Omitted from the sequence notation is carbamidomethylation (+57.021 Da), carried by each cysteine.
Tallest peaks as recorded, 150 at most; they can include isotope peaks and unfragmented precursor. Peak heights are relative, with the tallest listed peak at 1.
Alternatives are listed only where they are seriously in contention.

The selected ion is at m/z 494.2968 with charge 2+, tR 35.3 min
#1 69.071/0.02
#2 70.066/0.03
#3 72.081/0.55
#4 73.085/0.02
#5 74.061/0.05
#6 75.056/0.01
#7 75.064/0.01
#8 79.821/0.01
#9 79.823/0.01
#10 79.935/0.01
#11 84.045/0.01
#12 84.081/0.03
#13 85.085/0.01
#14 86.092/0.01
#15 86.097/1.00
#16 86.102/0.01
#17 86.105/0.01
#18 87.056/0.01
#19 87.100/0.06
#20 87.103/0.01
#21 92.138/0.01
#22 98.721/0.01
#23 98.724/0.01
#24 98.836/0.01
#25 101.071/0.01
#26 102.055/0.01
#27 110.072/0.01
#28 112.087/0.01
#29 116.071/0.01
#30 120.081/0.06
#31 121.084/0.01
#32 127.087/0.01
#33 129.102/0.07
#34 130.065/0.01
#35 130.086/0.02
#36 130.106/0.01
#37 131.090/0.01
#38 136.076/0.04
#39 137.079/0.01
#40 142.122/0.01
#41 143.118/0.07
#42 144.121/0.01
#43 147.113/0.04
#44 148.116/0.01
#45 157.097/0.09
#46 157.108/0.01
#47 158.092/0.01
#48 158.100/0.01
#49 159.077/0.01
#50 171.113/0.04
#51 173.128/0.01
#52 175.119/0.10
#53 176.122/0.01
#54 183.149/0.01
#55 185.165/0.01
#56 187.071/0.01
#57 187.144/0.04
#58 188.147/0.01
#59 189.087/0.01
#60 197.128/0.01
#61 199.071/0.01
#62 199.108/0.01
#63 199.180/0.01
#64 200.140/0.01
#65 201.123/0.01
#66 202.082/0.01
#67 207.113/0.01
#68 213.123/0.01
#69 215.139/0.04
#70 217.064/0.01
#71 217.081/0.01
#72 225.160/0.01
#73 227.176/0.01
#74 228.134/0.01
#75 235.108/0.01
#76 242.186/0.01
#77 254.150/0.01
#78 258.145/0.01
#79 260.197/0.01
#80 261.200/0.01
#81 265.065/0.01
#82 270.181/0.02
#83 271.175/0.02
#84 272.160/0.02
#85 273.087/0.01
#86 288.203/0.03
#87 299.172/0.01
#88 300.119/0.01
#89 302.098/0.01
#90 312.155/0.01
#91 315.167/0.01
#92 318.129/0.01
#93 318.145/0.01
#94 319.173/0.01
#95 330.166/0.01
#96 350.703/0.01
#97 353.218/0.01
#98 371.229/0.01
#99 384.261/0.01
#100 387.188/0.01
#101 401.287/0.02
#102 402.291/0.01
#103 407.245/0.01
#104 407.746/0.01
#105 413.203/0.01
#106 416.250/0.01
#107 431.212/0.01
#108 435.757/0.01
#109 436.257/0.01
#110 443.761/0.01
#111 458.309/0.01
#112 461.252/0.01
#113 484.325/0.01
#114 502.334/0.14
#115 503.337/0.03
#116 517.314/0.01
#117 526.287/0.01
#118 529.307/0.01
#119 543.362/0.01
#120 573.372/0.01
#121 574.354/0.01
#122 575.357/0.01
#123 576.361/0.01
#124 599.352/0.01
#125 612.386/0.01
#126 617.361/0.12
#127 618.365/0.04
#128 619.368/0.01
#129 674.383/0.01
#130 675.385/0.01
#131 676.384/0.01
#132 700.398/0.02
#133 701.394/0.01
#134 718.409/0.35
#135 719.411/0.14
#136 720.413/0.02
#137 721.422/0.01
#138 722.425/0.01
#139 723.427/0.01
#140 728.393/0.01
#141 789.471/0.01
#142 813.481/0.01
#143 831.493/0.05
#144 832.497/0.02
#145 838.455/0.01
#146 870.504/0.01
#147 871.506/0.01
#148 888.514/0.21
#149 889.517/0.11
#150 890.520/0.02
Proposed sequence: VGITDTILR (0.99)
Elemental formula: C43H78N12O14
Calculated monoisotopic mass: 986.5760 Da
Precursor error: +3.0 ppm
Bonds covered: 8 of 8
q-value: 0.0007
Species: Tepidanaerobacter acetatoxydans
Peak labels: imm L/I 86.097, imm V 72.081, y_6 718.409, y_8 888.514, y_6 isotope 719.411, y_4 502.334, y_5 617.361, y_8 isotope 889.517, y_1 175.119, b_2 157.097, GI-28 internal 143.118, a_2 129.102, y_7 831.493, imm T 74.061, y_5 isotope 618.365, IT internal 215.139, IT-28 internal 187.144, GI internal 171.113, y_4 isotope 503.337, y_2 288.203, b_3 270.181, GIT internal 272.160, y_7 isotope 832.497, y_2-17 271.175, imm V isotope 73.085, y_3 401.287, y_8 2nd isotope 890.520, y_6 2nd isotope 720.413, TDT internal 318.129, TD internal 217.081, y_1-17 158.092, y_8-18^2+ 435.757, y_8-18^2+ isotope 436.257, GIT-18 internal 254.150, b_4 371.229, IT-18 internal 197.128, TDT-18 internal 300.119, y_8-18 isotope 871.506, y_8-18 870.504, TD-18 internal 199.071, ITD-18 internal 312.155, ITD internal 330.166, ITDT internal 431.212, b_4-18 353.218, IL-28 internal 199.180, y_6-18^2+ 350.703, GITD internal 387.188, b_2 isotope 158.100, GI-28 internal isotope 144.121, a_2 isotope 130.106, y_1 isotope 176.122, IT-28 internal isotope 188.147, a_3 242.186, TD-28 internal 189.087, IL internal 227.176, y_3-17 384.261, y_5 2nd isotope 619.368, y_7-18^2+ 407.245, y_3 isotope 402.291, y_5-18 599.352, imm R-17 112.087, y_7^2+ 416.250, y_1-18 157.108, y_4-18 484.325, imm T isotope 75.064, y_6 3rd isotope 721.422

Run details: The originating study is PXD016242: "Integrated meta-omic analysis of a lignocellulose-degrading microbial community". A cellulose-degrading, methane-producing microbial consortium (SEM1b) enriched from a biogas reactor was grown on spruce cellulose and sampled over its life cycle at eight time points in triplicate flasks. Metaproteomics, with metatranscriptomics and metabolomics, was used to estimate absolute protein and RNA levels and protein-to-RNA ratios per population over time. Experimental condition: organism: SEM1b microbial consortium (Ruminiclostridium thermocellum, Coprothermobacter proteolyticus, Methanothermobacter thermautotrophicus and others); material: cells from culture; medium: spruce cellulose medium; time: 23 h. The enzyme used for digestion was trypsin. Precursors were fragmented using HCD; instrument: Q Exactive.